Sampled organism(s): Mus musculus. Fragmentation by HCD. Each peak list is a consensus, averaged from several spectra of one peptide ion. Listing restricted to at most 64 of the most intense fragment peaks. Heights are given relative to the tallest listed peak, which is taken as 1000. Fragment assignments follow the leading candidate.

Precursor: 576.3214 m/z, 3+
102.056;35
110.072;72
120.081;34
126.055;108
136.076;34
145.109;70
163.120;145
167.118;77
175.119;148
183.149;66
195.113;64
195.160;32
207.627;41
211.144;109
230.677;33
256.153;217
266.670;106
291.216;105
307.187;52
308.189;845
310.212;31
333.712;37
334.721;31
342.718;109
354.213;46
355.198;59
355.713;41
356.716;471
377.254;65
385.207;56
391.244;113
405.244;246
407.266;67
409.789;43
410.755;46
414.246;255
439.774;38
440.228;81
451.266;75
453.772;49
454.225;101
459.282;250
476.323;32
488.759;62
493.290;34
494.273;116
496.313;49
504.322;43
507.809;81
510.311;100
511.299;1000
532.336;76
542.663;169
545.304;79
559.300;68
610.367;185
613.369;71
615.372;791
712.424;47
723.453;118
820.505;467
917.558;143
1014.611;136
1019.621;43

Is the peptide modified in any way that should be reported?
Yes, this peptide has an iTRAQ 4-plex tag on the N-terminus, an iTRAQ 4-plex tag on K1 and phosphorylation on T3.

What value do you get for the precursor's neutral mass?
Evaluating 3 × (m/z − 1.00728) gives 1725.942 Da.

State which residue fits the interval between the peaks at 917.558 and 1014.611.
The spacing of 97.053 matches proline (P), whose residue mass is 97.053.

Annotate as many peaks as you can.
- 175.119: y1 +R
- 414.246: y4 +PAA
- 207.627: y4(2+)
- 511.299: y5 +P
- 256.153: y5(2+)
- 610.367: y6 +V
- 723.453: y7 +L
- 820.505: y8 +P
- 410.755: y8(2+)
- 917.558: y9 +P
- 459.282: y9(2+)
- 1014.611: y10 +P
- 507.809: y10(2+)
- 532.336: b2 +[+144.1021]-K[+144.1021]D
- 266.670: b2(2+)
- 454.225: b5(2+) +T[+79.9663]PP
- 559.300: b7(2+) +PL
- 494.273: y5-NH3
- 615.372: b3-H3PO4
- 308.189: b3-H3PO4(2+)
- 712.424: b4-H3PO4
- 356.716: b4-H3PO4(2+)
- 405.244: b5-H3PO4(2+)
- 453.772: b6-H3PO4(2+)
- 1019.621: b7-H3PO4
- 510.311: b7-H3PO4(2+)
- 167.118: int PP-CO
- 183.149: int PL-CO
- 195.113: int PP
- 211.144: int PL
- 310.212: int PLV
- 407.266: int PPLV
- 504.322: int PPPLV
- 145.109: tag ion

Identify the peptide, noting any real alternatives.
  [+144.1021]-K[+144.1021]DT[+79.9663]PPPLVPPAAR (very strong, 99%)

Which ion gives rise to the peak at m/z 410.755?
The peak at m/z 410.755 is y8(2+): the last 8 residues (PLVPPAAR), charge 2+.

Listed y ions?
y1, y4, y5, y6, y7, y8, y9 and y10.